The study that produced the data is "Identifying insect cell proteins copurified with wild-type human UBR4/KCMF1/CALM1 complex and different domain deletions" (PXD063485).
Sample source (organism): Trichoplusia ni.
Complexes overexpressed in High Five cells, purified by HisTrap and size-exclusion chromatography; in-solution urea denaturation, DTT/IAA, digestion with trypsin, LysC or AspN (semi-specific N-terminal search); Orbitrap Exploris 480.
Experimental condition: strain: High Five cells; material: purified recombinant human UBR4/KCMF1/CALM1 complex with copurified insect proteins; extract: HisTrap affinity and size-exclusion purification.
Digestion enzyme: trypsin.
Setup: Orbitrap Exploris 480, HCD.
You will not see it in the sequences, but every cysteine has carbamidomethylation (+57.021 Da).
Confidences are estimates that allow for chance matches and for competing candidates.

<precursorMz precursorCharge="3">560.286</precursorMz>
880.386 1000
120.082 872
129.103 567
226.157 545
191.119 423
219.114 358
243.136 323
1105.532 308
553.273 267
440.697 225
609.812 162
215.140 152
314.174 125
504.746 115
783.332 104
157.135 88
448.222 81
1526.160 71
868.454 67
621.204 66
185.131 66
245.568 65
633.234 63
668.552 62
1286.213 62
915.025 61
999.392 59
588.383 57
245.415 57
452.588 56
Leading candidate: FALEIPKPGYDSEGR (very high, 99%)
PTMs: none
Chemical formula: C76H115N19O24
Explained intensity: 80%
Cleavages seen: 7 of 14
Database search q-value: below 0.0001
Source protein: Small ribosomal subunit protein uS9m (LOC113495099, A0A7E5VMG1)
Taxon: Trichoplusia ni
Observed mass: 1677.836 Da
Residues whose order the peaks leave open: F1-A2, L3-E4, G9-D11, S12-R15
Fragment matches:
imm(F)	120.082
internal AL-CO	157.135
internal AL	185.131
a_2	191.119
internal LE-CO	215.140
b_2	219.114
internal PK	226.157
internal LE	243.136
internal ALE	314.174
y_8²⁺	440.697
y_4	448.222
y_9²⁺	504.746
y_10²⁺	553.273
y_11²⁺	609.812
y_7	783.332
y_8	880.386
y_10	1105.532